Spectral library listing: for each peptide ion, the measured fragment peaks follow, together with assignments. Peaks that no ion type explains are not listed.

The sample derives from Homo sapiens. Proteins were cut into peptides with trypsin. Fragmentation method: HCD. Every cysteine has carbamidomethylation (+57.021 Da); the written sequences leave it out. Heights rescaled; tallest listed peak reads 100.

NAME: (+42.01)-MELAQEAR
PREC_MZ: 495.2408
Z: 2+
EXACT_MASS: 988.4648
101.07|6 imm Q
102.06|54 imm E
104.05|44 imm M
146.06|75 a1
157.13|12 int(LA-CO)
158.09|7 y1-NH3
174.06|93 b1
175.12|36 y1
185.13|9 int(LA)
200.10|8 int(AQ)
215.14|20 int(EL-CO)
225.12|6 int(EL-H2O)
243.13|7 int(EL)
246.16|34 y2
303.10|68 b2
375.20|28 y3
416.18|14 b3
485.25|6 y4-H2O
503.26|45 y4
574.29|100 y5
687.38|54 y6
798.41|6 y7-H2O
816.42|29 y7
$$$$
Confidence: almost certain, 99%

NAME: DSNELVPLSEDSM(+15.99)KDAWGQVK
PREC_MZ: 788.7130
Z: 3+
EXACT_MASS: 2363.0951
147.11|3 y1
175.07|4 a2
183.15|7 int(PL-CO)
185.06|3 b2-H2O
197.13|2 int(VP)
202.08|2 int(SN)
203.07|3 b2
211.15|4 int(PL)
226.08|4 int(NE-H2O)
243.14|3 int(EL)
244.09|12 int(NE)
246.18|4 y2
298.18|3 int(PLS)
299.10|4 b3-H2O
317.11|5 b3
331.13|4 int(SNE)
357.18|11 int(NEL)
418.16|4 a4
428.14|6 b4-H2O
429.13|3 b4-NH3
431.26|8 y4
446.16|27 b4
531.24|4 a5
541.23|6 b5-H2O
542.22|6 b5-NH3
559.24|13 b5
617.34|4 y5
640.30|3 b6-H2O
658.31|4 b6
688.38|6 y6
705.33|2 y12^2
716.85|5 y13-CH4SO^2
748.84|12 y13^2
773.39|2 y14-CH4SO^2
803.41|5 y7
805.39|5 y14^2
821.91|39 y15-CH4SO^2
844.91|8 y15-H2O^2
853.91|100 y15^2
871.45|10 y16-CH4SO^2
903.45|30 y16^2
927.99|2 y17-CH4SO^2
931.51|3 y8
959.99|10 y17^2
1024.51|3 y18^2
1165.58|4 y10
1432.68|3 y13-CH4SO
1496.67|3 y13
1706.83|3 y15
$$$$
Confidence: almost certain, 99%

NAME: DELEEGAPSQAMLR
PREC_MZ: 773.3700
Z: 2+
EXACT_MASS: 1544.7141
175.12|4 y1
200.10|4 int(QA)
215.14|7 int(EL-CO)
216.10|3 int(SQ)
217.08|10 a2
243.13|18 int(EL)
245.08|57 b2
258.11|14 int(EGA)
259.09|5 int(EE)
288.20|3 y2
295.14|3 int(PSQ-H2O)
298.10|5 int(EEG-H2O)
313.15|4 int(PSQ)
316.11|10 int(EEG)
358.16|18 b3
372.18|7 int(ELE)
387.15|23 int(EEGA)
401.71|5 y7^2
419.24|9 y3
487.21|8 b4
490.28|19 y4
744.31|3 b7
802.43|100 y7
873.46|12 y8
930.48|44 y9
931.50|49 y9 13C
1059.53|25 y10
1188.57|15 y11
$$$$
Confidence: almost certain, 99%

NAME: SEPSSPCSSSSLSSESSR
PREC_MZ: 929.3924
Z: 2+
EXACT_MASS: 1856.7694
102.05|2 imm E
157.10|5 int(PS-CO)
167.08|9 int(PS-H2O)
175.12|2 y1
185.09|16 int(PS)
189.09|12 a2
217.08|17 b2
230.10|2 int(PC-CO)
254.11|50 int(PSS-H2O)
258.09|6 int(PC)
262.15|2 y2
272.12|25 int(PSS)
314.13|5 b3
349.18|9 y3
383.15|2 b4-H2O
401.16|2 b4
460.20|2 a5
470.19|11 b5-H2O
478.22|3 y4
488.20|12 b5
529.21|2 int(PSSPC)
565.26|11 y5
652.29|18 y6
685.79|40 y13^2
720.30|6 y14-H2O^2
720.80|7 y14-NH3^2
729.31|7 y14^2
729.81|11 y14^2 13C
765.37|3 y7
812.34|8 y16-H2O^2
821.35|100 y16^2
852.40|9 y8
920.88|2 precursor-NH3^2
939.43|12 y9
1026.46|10 y10
1113.50|14 y11
1273.52|7 y12
1352.56|2 y13-H2O
1370.58|61 y13
1457.60|6 y14
1458.61|7 y14 13C
1641.69|2 y16
$$$$
Confidence: almost certain, 99%